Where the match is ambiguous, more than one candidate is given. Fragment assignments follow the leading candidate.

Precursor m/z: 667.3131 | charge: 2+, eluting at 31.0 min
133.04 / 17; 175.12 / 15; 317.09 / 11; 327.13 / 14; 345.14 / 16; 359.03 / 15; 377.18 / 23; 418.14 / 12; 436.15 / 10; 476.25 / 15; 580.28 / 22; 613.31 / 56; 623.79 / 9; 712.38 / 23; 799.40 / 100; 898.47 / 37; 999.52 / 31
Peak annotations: 175.12 (y1 +R), 377.18 (y3 +SD), 476.25 (y4 +V), 613.31 (y5 +H), 712.38 (y6 +V), 799.40 (y7 +S), 898.47 (y8 +V), 999.52 (y9 +T), 580.28 (y10^2+ +C(+57.02)), 623.79 (y11^2+ +S), 436.15 (b4), 317.09 (b3-H2O), 418.14 (b4-H2O), 133.04 (imm C(cam))
Best candidate: SSC(+57.02)TVSVHVSDR (near certain)
Modified residues: carbamidomethylation on C3; Formula: C52H88N18O21S; Error: +1.8 ppm; Protein: Titin (Ttn, A2ASS6); Residues: 7614-7625; Neutral mass: 1332.612 Da; Residues the ladder does not order: S10-D11

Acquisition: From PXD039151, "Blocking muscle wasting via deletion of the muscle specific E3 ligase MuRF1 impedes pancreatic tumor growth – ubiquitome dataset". Taxon: Mus musculus. Recorded for this sample: material: tibialis anterior muscle (pooled); extract: diGly (K-ε-GG) ubiquitin remnant peptide enrichment. Cleavage enzyme: trypsin. Note that the data were acquired on Orbitrap Fusion Lumos with HCD fragmentation.